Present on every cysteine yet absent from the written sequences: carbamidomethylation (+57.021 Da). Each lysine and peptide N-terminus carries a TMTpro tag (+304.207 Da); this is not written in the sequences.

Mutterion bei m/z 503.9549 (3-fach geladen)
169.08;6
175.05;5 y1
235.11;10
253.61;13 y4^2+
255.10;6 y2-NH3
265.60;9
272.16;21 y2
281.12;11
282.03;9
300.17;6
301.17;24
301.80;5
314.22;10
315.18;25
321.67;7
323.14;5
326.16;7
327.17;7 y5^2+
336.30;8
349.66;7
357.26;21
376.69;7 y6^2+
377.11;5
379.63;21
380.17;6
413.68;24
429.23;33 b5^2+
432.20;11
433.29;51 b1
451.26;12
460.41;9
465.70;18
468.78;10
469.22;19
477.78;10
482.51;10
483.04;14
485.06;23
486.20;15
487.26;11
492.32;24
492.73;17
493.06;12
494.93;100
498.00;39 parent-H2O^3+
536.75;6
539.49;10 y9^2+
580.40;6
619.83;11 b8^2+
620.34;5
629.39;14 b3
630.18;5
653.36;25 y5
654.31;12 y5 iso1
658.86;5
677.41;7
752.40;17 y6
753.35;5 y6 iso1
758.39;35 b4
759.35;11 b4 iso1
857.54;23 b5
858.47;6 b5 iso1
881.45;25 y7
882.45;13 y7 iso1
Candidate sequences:
1) QPVEVFPHPR (high, 99%)
Formula: C64[13C]7H109N17[15N]2O17
Calculated mass: 1508.8424 Da
Intensity explained: 41%
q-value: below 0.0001
Source protein: Heme ABC transporter, ATPase component HmuV (KY5_2272, A0A291Q674)
Residues: 260-269
Organism: Streptomyces formicae
Observed mass: 1508.843 Da
Order not fixed by the main ion series: P2-V3, P7-H8

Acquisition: The sample derives from Streptomyces formicae. Experimental condition: material: whole-cell biomass; medium: SFM agar; time: 5 days growth. The digest was prepared with trypsin. Instrument: Orbitrap Eclipse, CID. Expect fragment mass errors of up to 0.5 m/z.